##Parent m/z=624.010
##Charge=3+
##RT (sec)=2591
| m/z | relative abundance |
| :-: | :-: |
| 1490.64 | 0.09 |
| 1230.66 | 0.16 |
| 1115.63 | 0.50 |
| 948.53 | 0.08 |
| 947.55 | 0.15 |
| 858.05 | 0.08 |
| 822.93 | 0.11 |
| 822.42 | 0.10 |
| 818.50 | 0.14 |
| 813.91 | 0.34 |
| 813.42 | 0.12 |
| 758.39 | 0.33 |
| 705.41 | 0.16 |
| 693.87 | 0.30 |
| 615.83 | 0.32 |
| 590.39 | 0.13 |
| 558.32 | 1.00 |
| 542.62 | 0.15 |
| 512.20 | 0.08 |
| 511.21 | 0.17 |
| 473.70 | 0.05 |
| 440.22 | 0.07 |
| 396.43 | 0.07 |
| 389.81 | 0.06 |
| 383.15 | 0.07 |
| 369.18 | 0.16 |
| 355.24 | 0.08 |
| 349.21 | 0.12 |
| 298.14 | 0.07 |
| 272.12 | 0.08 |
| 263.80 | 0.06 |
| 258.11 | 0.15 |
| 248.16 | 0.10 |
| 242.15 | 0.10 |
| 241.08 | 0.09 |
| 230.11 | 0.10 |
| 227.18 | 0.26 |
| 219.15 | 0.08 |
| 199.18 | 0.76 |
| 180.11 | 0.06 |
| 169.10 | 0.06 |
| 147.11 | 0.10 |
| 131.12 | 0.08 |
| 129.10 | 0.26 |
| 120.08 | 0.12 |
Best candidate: LLQEGVDPAELDKLTTK [very strong, 99%]
Modified residues: none | Formula: C82H140N20O29 | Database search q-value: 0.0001 | Source protein: Trifunctional enzyme subunit alpha, mitochondrial (ech-1.2, Q9GYT0) | Residues: 578-594 | Organism: Caenorhabditis elegans | Measured neutral mass: 1869.008 Da | Order not fixed by the main ion series: G5-V6, P8-A9, K13-L14
Annotated peaks: y1-H2O 129.10, y1 147.11, internal-PA 169.10, a2 199.18, b2 227.18, internal-QE-CO 230.11, internal-LQ 242.15, y2 248.16, internal-QE 258.11, internal-GVD 272.12, internal-PAE 298.14, y3 349.21, b3 355.24, internal-GVDP 369.18, y10²⁺ 558.32, y5 590.39, y11²⁺ 615.83, y13²⁺ 693.87, y6 705.41, y14²⁺ 758.39, y15-H2O²⁺ 813.42, y15-NH3²⁺ 813.91, y7 818.50, y15²⁺ 822.42, y15²⁺ 13C 822.93, y8 947.55, y10 1115.63, y11 1230.66

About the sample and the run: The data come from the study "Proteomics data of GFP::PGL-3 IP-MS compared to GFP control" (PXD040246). The sample originates from Caenorhabditis elegans. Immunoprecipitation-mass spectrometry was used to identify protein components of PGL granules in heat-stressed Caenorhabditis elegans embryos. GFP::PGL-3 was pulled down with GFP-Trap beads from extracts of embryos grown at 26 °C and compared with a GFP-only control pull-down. Conditions of this sample: material: embryos; treatment: heat stress (26 °C); extract: GFP-Trap immunoprecipitation. The enzyme used for digestion was trypsin. Spectra were recorded on Orbitrap Exploris 480 using HCD fragmentation.